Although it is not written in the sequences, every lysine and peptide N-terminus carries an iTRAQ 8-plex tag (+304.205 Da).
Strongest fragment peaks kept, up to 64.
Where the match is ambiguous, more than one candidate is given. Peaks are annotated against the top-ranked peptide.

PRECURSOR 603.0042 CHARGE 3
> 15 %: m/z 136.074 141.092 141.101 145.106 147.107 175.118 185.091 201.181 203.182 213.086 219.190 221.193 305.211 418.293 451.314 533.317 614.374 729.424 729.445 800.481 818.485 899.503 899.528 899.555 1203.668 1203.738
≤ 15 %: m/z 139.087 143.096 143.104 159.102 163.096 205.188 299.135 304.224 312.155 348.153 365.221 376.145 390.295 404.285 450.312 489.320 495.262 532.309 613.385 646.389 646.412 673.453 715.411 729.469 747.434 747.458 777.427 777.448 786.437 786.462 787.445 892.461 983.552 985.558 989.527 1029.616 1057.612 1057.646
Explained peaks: 451.314 [y1+], 614.374 [y2+], 777.448 [y3+], 892.461 [y4+], 989.527 [y5+], 495.262 [y5++], 418.293 [b1+], 533.317 [b2+], 646.412 [b3+], 747.458 [b4+], 818.485 [b5+], 729.445 [b4-H2O+], 800.481 [b5-H2O+], 390.295 [a1+], 376.145 [int PDY], 136.074 [imm. Y], 305.211 [intact tag]
Proposed sequence: IDITAPDYYK [99%]
Formula: C70[13C]14H131N17[15N]2O24
Backbone bonds with an ion: 9 of 9
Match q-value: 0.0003
Protein: Translation initiation factor 2 subunit alpha (eif2a, A0A097QU48)
Protein positions: 226-235
Residues the ladder does not order: none

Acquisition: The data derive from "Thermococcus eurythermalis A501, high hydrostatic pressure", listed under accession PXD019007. The sample comes from Thermococcus eurythermalis. Quantitative proteomics of the hyperthermophilic, piezophilic archaeon Thermococcus eurythermalis A501 under extreme stresses, here high hydrostatic pressure. Cells grown at 40 MPa (at 85°C and 95°C) were compared with the optimal condition (85°C, pH 7, 2.3% NaCl, 10 MPa), using quadruplicate cultures and 8-plex iTRAQ labelling. Sample details: strain: A501; material: cells; medium: Thermococcales rich medium; genome: CP008887-CP008888. Proteolysis: trypsin. Tandem mass spectra were obtained on TripleTOF 5600.